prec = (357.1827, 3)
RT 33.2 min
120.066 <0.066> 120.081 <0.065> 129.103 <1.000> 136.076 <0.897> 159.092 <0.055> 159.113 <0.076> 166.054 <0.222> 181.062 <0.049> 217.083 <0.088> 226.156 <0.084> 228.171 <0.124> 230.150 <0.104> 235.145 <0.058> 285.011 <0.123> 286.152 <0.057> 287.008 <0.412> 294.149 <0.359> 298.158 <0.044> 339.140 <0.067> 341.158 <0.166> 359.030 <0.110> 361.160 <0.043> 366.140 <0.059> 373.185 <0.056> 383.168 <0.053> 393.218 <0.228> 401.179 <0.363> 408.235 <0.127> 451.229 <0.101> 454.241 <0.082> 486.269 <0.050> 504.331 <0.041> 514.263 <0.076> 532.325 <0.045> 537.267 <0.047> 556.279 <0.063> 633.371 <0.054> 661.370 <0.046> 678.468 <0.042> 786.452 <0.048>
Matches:
1) DERIYVKM(ox) (prob. 0.99)
Formula: C46H76N12O15S | Theoretical neutral mass: 1068.5274 Da | Intensity explained: 48% | Cleavages seen: 5 of 7 | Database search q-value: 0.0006 | Organism: Homo sapiens | Precursor neutral mass: 1068.526 Da
Annotated peaks: {"Y immonium": 136.08, "b(3)": 401.18, "y(2)": 294.15, "y(3)": 393.22, "y(1)": 166.05, "int VK": 228.17, "y(2)-CH4SO": 230.15, "a(2)": 217.08, "b(4)": 514.26, "y(4)": 556.28, "int ER": 286.15, "a(3)": 373.19, "b(3)-H2O": 383.17, "a(4)": 486.27, "int RIYV": 532.33}

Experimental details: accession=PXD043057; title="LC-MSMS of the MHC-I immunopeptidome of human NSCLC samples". Taxonomy: Homo sapiens. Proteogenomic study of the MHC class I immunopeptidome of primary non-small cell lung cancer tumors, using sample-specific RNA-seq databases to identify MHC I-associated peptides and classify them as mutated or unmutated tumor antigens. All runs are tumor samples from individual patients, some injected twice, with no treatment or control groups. Recorded for this sample: material: lung tumor tissue; clinical group: non-small cell lung carcinoma; extract: MHC class I immunoprecipitation (W6/32), eluted peptides. No protease digestion was performed before the peptides were measured. The data come from orbitrap.